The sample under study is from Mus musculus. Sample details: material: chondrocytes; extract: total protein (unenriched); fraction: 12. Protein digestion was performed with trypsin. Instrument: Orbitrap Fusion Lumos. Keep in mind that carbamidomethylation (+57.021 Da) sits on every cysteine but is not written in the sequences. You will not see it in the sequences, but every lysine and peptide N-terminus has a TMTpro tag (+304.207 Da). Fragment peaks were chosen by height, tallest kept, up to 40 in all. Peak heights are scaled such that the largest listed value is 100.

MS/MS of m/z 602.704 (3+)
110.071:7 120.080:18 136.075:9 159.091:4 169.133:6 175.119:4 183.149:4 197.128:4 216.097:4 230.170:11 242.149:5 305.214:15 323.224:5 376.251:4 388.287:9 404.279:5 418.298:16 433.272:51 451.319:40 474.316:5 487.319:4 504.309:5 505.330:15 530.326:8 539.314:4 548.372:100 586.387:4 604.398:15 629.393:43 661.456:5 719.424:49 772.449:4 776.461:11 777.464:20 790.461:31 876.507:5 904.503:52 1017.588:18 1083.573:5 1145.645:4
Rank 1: LSVDANLQIPK [99%]
Molecular formula: C69[13C]14H142N16[15N]4O23; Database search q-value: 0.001; Source protein: Pre-mRNA cleavage complex 2 protein Pcf11 (Pcf11, G3X9Z4); Order taken from the database: none
Ion assignments: y1 = 451.319 | y2 = 548.372 | y3 = 661.456 | b1 = 418.298 | b2 = 505.330 | b3 = 604.398 | b4 = 719.424 | b5 = 790.461 | b6 = 904.503 | b7 = 1017.588 | b8 = 1145.645 | b2-H2O = 487.319 | b3-H2O = 586.387 | b5-H2O = 772.449 | a6 = 876.507 | int. LQ = 242.149 | whole tag = 305.214